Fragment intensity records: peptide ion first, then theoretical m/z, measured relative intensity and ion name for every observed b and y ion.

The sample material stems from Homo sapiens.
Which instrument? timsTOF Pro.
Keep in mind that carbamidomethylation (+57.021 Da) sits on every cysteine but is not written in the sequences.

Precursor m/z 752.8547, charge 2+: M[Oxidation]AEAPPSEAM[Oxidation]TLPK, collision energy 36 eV
219.0798: I = 856 "b2+"
348.1224: I = 999 "b3+"
892.4445: I = 692 "y8+"
989.4972: I = 516 "y9+"
1086.5499: I = 615 "y10+"

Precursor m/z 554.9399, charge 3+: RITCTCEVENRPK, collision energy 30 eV
244.1656: I = 966 "y2+"
270.1924: I = 555 "b2+"
316.6629: I = 833 "b5++"
371.2401: I = 477 "b3+"
371.7140: I = 855 "y6++"
400.2667: I = 644 "y3+"
514.3096: I = 222 "y4+"
531.2708: I = 500 "b4+"
632.3185: I = 666 "b5+"
643.3522: I = 977 "y5+"
710.3270: I = 511 "b11++"
742.4206: I = 833 "y6+"
753.8556: I = 289 "y12++"
792.3491: I = 999 "b6+"
871.4632: I = 766 "y7+"
921.3917: I = 899 "b7+"
1020.4601: I = 733 "b8+"
1031.4939: I = 433 "y8+"
1132.5415: I = 411 "y9+"

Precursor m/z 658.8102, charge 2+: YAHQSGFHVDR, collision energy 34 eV
290.1459: I = 312 "y2+"
372.1666: I = 628 "b3+"
389.2143: I = 698 "y3+"
500.2252: I = 320 "b4+"
526.2732: I = 393 "y4+"
587.2573: I = 397 "b5+"
644.2787: I = 228 "b6+"
673.3416: I = 250 "y5+"
730.3631: I = 353 "y6+"
791.3471: I = 341 "b7+"
817.3951: I = 999 "y7+"
928.4060: I = 99 "b8+"
945.4537: I = 433 "y8+"
1027.4745: I = 44 "b9+"
1082.5126: I = 217 "y9+"
1142.5013: I = 209 "b10+"

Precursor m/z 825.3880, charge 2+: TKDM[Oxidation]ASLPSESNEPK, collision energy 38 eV
563.2494: I = 999 "b5+"
574.2831: I = 188 "y5+"
650.2814: I = 198 "b6+"
763.3655: I = 249 "b7+"
887.4105: I = 208 "y8+"
1000.4946: I = 167 "y9+"
1087.5266: I = 177 "y10+"
1158.5637: I = 51 "y11+"
1277.5677: I = 203 "b12+"
1420.6261: I = 254 "y13+"
1548.7211: I = 117 "y14+"

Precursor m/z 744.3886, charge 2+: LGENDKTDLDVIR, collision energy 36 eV
288.2030: I = 999 "y2+"
300.1554: I = 162 "b3+"
387.2714: I = 764 "y3+"
502.2984: I = 838 "y4+"
529.2253: I = 441 "b5+"
615.3824: I = 676 "y5+"
657.3203: I = 309 "b6+"
730.4094: I = 543 "y6+"
758.3679: I = 749 "b7+"
831.4570: I = 911 "y7+"
873.3948: I = 602 "b8+"
959.5520: I = 749 "y8+"
986.4789: I = 838 "b9+"
1074.5790: I = 558 "y9+"
1317.6644: I = 353 "y11+"

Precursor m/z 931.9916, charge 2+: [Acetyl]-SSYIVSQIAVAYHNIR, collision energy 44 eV
288.2030: I = 396 "y2+"
380.1452: I = 700 "b3+"
402.2459: I = 286 "y3+"
493.2293: I = 505 "b4+"
539.3049: I = 420 "y4+"
592.2977: I = 999 "b5+"
679.3297: I = 128 "b6+"
702.3682: I = 658 "y5+"
773.4053: I = 621 "y6+"
807.3883: I = 140 "b7+"
872.4737: I = 165 "y7+"
920.4724: I = 61 "b8+"
943.5108: I = 524 "y8+"
991.5095: I = 146 "b9+"
1056.5948: I = 165 "y9+"
1161.6150: I = 195 "b11+"
1184.6534: I = 238 "y10+"
1271.6855: I = 305 "y11+"
1370.7539: I = 134 "y12+"

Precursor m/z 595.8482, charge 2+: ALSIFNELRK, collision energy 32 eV
185.1284: I = 132 "b2+"
272.1605: I = 458 "b3+"
303.2139: I = 134 "y2+"
416.2980: I = 471 "y3+"
532.3130: I = 123 "b5+"
545.3406: I = 198 "y4+"
646.3559: I = 26 "b6+"
659.3835: I = 590 "y5+"
775.3985: I = 88 "b7+"
806.4519: I = 999 "y6+"
919.5359: I = 350 "y7+"
1006.5680: I = 282 "y8+"
1044.5836: I = 29 "b9+"

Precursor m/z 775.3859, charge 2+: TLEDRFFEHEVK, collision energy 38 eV
215.1390: I = 662 "b2+"
246.1812: I = 566 "y2+"
375.2238: I = 397 "y3+"
615.3097: I = 554 "b5+"
641.3253: I = 590 "y5+"
788.3937: I = 120 "y6+"
909.4465: I = 132 "b7+"
1038.4891: I = 987 "b8+"
1091.5632: I = 397 "y8+"
1175.5480: I = 421 "b9+"
1206.5902: I = 999 "y9+"
1304.5906: I = 445 "b10+"
1335.6328: I = 662 "y10+"

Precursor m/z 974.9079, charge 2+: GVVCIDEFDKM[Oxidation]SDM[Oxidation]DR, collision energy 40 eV
416.1962: I = 820 "b4+"
437.1813: I = 999 "y3+"
529.2803: I = 522 "b5+"
552.2083: I = 313 "y4+"
639.2403: I = 701 "y5+"
644.3073: I = 656 "b6+"
773.3498: I = 164 "b7+"
786.2757: I = 671 "y6+"
914.3706: I = 328 "y7+"
1029.3976: I = 611 "y8+"
1176.4659: I = 656 "y9+"
1512.6345: I = 149 "b13+"

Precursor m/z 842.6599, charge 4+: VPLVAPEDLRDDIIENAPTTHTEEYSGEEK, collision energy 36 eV
203.1026: I = 296 "y3++"
276.1554: I = 195 "y2+"
310.2125: I = 999 "b3+"
409.2809: I = 798 "b4+"
462.2195: I = 162 "y4+"
480.3181: I = 614 "b5+"
549.2515: I = 229 "y5+"
603.3299: I = 56 "b11++"
604.7570: I = 474 "y10++"
655.2808: I = 430 "y11++"
660.8433: I = 352 "b12++"
712.3148: I = 162 "y6+"
717.3854: I = 318 "b13++"
754.3310: I = 502 "y13++"
773.9274: I = 329 "b14++"
821.4404: I = 290 "b8+"
841.3574: I = 257 "y7+"
846.8710: I = 273 "y15++"
895.4702: I = 430 "b16++"
911.3923: I = 290 "y16++"
930.9887: I = 352 "b17++"
967.9343: I = 312 "y17++"
970.4000: I = 368 "y8+"
979.5151: I = 234 "b18++"
1024.4763: I = 424 "y18++"
1071.4476: I = 357 "y9+"
1081.9899: I = 413 "y19++"
1149.0923: I = 162 "b21++"
1208.5066: I = 273 "y10+"
1320.6794: I = 452 "b12+"
1410.6019: I = 117 "y12+"
1453.7063: I = 184 "b26++"
1586.2518: I = 218 "y28++"

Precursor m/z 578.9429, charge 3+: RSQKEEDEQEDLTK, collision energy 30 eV
315.1719: I = 851 "b5++"
361.2445: I = 987 "y3+"
372.1990: I = 999 "b3+"
500.2939: I = 728 "b4+"
565.7573: I = 592 "b9++"
605.3141: I = 666 "y5+"
629.3365: I = 629 "b5+"
687.7921: I = 679 "b11++"
733.3727: I = 691 "y6+"
744.3340: I = 863 "b12++"
873.4061: I = 481 "b7+"
977.4422: I = 271 "y8+"
1002.4487: I = 296 "b8+"